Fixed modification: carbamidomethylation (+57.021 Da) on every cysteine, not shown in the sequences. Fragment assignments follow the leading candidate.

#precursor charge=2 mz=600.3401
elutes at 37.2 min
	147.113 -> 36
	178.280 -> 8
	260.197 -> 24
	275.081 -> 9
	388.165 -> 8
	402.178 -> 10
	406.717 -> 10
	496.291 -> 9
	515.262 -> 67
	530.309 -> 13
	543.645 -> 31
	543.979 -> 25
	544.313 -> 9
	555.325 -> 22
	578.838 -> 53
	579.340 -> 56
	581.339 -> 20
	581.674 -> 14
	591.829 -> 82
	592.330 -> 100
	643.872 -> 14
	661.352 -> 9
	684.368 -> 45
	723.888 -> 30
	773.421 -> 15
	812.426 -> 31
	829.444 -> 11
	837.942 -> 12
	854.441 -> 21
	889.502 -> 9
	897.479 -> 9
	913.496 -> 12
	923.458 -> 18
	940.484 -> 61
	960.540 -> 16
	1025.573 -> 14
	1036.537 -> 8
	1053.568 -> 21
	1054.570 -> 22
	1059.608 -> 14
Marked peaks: y1 +K (147.113) | y2 +I (260.197) | b4 (555.325) | b5 +E (684.368) | b6 +Q (812.426) | b6^2 (406.717) | b7 +Q (940.484) | b8 +I (1053.568) | y8-H2O (1025.573) | b7-NH3 (923.458) | b8-NH3 (1036.537) | parent-NH3^2 (591.829) | parent-NH3^2+i (592.330) | b8+i (1054.570)
Proposed sequence: [Carbamyl]-LREIEQQIK [low]
Observed mass: 1198.666 Da

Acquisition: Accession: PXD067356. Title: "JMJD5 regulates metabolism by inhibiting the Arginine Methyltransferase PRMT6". The study's record names Homo sapiens and Mus musculus. Sample conditions: genotype: JMJD5 wild type. For digestion, trypsin was used. For these measurements the instrument was Orbitrap Fusion Lumos and fragmentation was done by HCD.